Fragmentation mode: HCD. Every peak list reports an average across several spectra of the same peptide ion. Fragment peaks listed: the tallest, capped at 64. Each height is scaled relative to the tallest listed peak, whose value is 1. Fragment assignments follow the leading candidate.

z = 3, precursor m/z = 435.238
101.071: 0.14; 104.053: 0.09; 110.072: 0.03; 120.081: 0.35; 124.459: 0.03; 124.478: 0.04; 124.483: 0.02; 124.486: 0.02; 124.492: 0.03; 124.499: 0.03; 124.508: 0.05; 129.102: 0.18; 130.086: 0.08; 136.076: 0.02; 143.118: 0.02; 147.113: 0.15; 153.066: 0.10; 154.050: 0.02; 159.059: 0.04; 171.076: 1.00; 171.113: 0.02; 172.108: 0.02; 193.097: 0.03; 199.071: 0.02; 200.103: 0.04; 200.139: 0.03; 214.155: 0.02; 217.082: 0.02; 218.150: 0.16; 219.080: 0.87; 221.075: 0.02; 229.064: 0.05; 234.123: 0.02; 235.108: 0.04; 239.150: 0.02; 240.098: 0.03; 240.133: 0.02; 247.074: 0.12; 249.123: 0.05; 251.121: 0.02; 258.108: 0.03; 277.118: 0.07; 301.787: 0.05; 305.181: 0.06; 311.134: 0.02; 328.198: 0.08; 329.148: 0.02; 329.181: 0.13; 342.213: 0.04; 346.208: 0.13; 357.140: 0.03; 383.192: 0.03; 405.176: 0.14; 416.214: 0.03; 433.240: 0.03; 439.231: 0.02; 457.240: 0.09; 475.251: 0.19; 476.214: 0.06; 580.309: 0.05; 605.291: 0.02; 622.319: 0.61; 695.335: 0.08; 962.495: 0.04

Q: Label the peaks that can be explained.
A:
ion	m/z
y1	147.113
y2	218.150
y3	305.181
y4	433.240
y5	580.309
y6	695.335
y9	962.495
b2	200.139
b3	342.213
y1-H2O	129.102
y1-NH3	130.086
y4-NH3	416.214
b5-NH3++	240.133
imm Q	101.071
imm F	120.081

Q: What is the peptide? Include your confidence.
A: AKQ(me)PGLDFQSAK (firm, 99%)

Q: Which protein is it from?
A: Protein translocase subunit SecY (secY, P0AGA2), residues 2 to 13.

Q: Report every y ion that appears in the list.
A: y1, y2, y3, y4, y5, y6 and y9.